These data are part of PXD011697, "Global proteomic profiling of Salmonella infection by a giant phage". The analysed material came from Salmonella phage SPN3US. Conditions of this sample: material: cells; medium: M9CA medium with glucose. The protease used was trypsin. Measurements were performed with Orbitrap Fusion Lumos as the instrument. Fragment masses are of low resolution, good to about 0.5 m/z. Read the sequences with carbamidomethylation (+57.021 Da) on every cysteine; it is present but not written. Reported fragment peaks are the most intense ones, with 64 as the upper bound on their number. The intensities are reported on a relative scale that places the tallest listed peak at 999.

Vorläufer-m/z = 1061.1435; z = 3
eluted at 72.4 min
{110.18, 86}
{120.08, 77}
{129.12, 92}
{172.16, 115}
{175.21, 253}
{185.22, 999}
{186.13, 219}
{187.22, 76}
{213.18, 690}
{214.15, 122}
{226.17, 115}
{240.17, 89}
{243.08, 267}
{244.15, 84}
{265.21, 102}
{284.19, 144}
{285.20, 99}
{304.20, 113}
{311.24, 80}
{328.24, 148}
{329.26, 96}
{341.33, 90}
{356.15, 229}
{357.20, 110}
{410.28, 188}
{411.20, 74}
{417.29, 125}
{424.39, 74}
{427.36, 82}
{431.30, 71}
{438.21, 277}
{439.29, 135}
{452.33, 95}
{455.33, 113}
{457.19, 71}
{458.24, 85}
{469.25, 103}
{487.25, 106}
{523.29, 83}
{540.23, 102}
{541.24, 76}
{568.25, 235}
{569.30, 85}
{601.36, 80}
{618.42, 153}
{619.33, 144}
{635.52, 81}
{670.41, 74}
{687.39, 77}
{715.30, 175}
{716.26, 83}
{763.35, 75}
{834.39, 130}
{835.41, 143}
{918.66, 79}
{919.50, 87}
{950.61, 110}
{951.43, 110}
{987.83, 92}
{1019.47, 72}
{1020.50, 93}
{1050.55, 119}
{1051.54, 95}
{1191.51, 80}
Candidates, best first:
1. VLAGNLFGEEDHPQYEQGM[+15.9949]SEAQW[+31.9898]IER | 0.90
Modified residues: oxidation on M19 and dioxidation on W24
Calculated monoisotopic mass: 3180.4095 Da
Precursor error: -0.2 ppm
Backbone bonds with an ion: 13 of 26
Protein: Putative virion structural protein 23 (SPN3US_0245, G5DEY8)
Precursor neutral mass: 3180.409 Da
Assignments:
| m/z | ion |
|---|---|
| 185.22 | a2 |
| 213.18 | b2 |
| 175.21 | y1 |
| 568.25 | b6 |
| 715.30 | b7 |
| 284.19 | b3 |
| 834.39 | y6 |
| 417.29 | y3 |
| 1050.55 | y8 |
| 304.20 | y2 |
| 455.33 | b5 |
| 950.61 | y15^2+ |
| 1051.54 | y8 M+1 |
| 341.33 | b4 |
| 110.18 | H immonium |
| 569.30 | b6 M+1 |
| 716.26 | b7 M+1 |
| 687.39 | a7 |
| 120.08 | F immonium |
| 763.35 | y5 |